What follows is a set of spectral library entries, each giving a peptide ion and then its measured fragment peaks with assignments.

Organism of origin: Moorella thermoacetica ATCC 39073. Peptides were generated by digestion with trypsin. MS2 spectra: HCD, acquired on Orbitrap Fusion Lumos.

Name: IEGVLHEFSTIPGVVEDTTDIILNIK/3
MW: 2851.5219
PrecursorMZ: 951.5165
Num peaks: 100
110.071 16 imm H
120.081 19 imm F
127.086 5
129.103 13 y1-H2O
136.076 18
147.113 8 y1
155.082 35
155.412 5
155.883 6
159.076 6
159.092 8
169.133 11
171.113 7
175.119 14
178.240 74
178.259 30
195.114 9
197.128 8
200.101 6
200.140 10
201.124 6
212.053 6
212.103 8
215.139 14 a2
222.984 5
226.156 10
227.104 7
243.133 7 b2
244.130 6
245.075 7
247.111 35
253.099 6
254.150 42 PGV internal
260.198 9 y2
268.166 7 IPG internal
269.125 9
272.174 30
294.182 17
298.179 7
344.164 100
353.219 7 PGVV internal
354.886 7
356.147 8
357.215 7 y3-NH3
374.242 25 y3
376.040 7
400.169 11
420.106 12
428.215 8
485.190 16
487.324 24 y4
499.252 7
580.526 8
586.276 8
597.290 13 PGVVED internal
600.410 14 y5
649.372 8 b6
659.339 8
665.344 11
675.284 9
679.313 8
693.341 29
743.324 14
760.357 9
778.401 24 b7
784.339 10
790.502 8
813.942 13 y15++
819.407 7
840.407 8
873.807 9
884.466 8
914.410 19
925.475 18 b8
929.309 13
930.580 8
933.447 10
942.944 7
964.464 8
1012.507 14 b9
1013.497 11
1030.615 11 y9
1032.468 11
1036.509 16
1069.524 9
1077.537 36
1095.560 38 b10-H2O
1096.549 20
1111.608 9
1113.560 17 b10
1145.649 19 y10
1198.648 9 a11
1208.636 36 b11-H2O
1210.622 9
1226.640 36 b11
1274.689 25 y11
1373.744 18 y12
1446.737 9
1479.790 10 b14
1626.882 9 y15
Probability correct: 99%